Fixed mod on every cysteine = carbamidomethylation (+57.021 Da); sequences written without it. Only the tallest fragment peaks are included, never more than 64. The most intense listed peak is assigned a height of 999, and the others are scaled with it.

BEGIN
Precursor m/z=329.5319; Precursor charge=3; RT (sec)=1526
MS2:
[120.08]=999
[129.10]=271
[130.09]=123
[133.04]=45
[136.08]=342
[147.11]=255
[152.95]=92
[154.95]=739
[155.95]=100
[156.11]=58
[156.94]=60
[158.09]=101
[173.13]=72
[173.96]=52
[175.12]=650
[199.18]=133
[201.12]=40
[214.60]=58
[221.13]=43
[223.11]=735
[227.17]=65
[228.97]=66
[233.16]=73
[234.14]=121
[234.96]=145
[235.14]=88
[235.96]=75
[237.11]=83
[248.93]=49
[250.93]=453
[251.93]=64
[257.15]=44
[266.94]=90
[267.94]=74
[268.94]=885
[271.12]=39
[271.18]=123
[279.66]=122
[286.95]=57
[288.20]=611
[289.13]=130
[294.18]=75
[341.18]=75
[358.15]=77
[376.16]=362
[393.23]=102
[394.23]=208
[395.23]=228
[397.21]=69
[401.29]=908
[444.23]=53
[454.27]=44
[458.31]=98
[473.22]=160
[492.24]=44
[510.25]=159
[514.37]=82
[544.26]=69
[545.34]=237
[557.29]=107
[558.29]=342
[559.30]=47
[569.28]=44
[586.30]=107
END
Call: CKSPLILR, probability 0.99
PTMs: only the fixed ones; Molecular formula: C43H79N13O11S; Monoisotopic mass: 985.5743 Da; Intensity explained: 29%; Precursor neutral mass: 985.574 Da
Peak assignments: y1 = 175.12, y2 = 288.20, y3 = 401.29, y4 = 514.37, b2 = 289.13, b3 = 376.16, b4 = 473.22, b4(2+) = 237.11, b5 = 586.30, y1-17 = 158.09, y2-17 = 271.18, b2-18 = 271.12, b3-18 = 358.15, b5-17 = 569.28, a1 = 133.04

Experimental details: Recorded for this sample: organism: Metallosphaera javensis and Candidatus Micrarchaeota ARM-1; material: whole cells; treatment: co-culture with symbiont ARM-1. Protease used: trypsin. The instrument was Orbitrap Exploris 480, and the fragmentation method was HCD.